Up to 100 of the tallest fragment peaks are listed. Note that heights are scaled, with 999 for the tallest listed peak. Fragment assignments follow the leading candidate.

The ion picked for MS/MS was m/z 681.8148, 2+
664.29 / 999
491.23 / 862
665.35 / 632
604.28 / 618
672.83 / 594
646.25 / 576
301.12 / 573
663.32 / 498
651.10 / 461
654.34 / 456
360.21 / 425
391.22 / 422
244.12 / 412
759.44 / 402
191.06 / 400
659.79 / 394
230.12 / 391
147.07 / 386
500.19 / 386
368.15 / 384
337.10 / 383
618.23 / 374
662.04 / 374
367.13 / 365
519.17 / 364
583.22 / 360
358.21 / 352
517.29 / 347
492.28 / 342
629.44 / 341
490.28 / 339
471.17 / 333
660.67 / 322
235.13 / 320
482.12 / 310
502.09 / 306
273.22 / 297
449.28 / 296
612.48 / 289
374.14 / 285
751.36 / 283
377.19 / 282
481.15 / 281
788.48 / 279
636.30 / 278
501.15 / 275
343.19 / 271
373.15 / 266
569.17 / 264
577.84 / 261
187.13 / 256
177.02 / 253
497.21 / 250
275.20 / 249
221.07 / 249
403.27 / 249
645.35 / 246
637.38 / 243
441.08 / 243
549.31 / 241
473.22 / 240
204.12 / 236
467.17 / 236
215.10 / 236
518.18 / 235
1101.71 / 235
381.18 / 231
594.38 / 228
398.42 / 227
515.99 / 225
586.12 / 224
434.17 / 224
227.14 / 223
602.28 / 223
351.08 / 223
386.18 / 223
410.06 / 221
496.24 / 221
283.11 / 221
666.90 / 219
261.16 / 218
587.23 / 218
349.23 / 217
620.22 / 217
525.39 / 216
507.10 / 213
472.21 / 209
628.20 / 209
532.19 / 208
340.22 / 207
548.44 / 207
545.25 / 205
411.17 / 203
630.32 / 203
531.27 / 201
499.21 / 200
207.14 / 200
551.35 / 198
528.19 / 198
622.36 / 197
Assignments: 191.06 -> y2 +GD, 377.19 -> y4 +DA, 434.17 -> y5 +G, 491.23 -> y6 +G, 604.28 -> y7 +I, 751.36 -> y8 +F, 215.10 -> b2 +LT, 449.28 -> b4 +YA, 612.48 -> b5 +Y, 759.44 -> b6 +F, 1101.71 -> b10, 473.22 -> y6-18, 360.21 -> b3-18, 594.38 -> b5-18, 187.13 -> a2, 672.83 -> parent-18(2+), 492.28 -> y6 iso1
Proposed peptide: LTYAYFIGGDAGD
Probability correct: 99%
Alternatives: none
Modified residues: none
Formula: C63H87N13O21
Theoretical neutral mass: 1361.6139 Da
Mass error: +0.8 ppm
Intensity explained: 20%
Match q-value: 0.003
Observed mass: 1361.615 Da
Cleavage: one end was not made by the enzyme
Order not fixed by the main ion series: L1-T2, Y3-A4, G12-D13

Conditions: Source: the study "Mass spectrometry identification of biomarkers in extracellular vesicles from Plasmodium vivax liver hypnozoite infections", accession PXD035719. The sample: material: plasma extracellular vesicles. Enzymatic digestion was performed using trypsin. The instrument in this experiment was Orbitrap Fusion Lumos; ions were fragmented by HCD. Fragments were measured at unit resolution, so match them within 0.5 m/z.